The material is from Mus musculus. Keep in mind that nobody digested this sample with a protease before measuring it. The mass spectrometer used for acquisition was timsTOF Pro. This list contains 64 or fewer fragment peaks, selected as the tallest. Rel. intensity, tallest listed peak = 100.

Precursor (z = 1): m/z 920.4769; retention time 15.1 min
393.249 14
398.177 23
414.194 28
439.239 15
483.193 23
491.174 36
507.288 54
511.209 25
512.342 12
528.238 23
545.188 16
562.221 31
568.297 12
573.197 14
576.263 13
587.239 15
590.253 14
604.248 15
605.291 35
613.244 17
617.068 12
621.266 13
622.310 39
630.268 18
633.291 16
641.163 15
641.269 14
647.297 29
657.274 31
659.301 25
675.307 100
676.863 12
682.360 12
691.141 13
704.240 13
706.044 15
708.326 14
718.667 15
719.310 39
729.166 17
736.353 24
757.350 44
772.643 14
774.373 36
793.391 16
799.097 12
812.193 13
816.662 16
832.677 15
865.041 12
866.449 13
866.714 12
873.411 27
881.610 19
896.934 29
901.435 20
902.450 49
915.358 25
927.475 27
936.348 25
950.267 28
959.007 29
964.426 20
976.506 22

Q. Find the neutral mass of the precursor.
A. Mass (neutral) 919.470 Da, computed as (m/z − 1.00728) × 1.

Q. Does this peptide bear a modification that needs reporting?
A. No, none.

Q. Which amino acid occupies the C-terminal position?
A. Lysine, i.e. K.

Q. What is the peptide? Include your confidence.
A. ALNDNFVK
Confidence: 99%
Lower-ranked matches: none found

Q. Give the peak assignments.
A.
mz,ion
675.307,b_6
507.288,y_4
902.450,parent-18
757.350,b_7-17
622.310,y_5
774.373,b_7
605.291,y_5-17
414.194,b_4
511.209,b_5-17
736.353,y_6
528.238,b_5
393.249,y_3

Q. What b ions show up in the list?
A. b4, b5, b6 and b7.

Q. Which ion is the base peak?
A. The peak at m/z 675.307 is assigned to b_6, which represents the first 6 residues (ALNDNF), charge 1+.

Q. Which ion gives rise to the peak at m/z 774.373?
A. The peak at m/z 774.373 is the ion b_7, which here means the first 7 residues (ALNDNFV), charge 1+.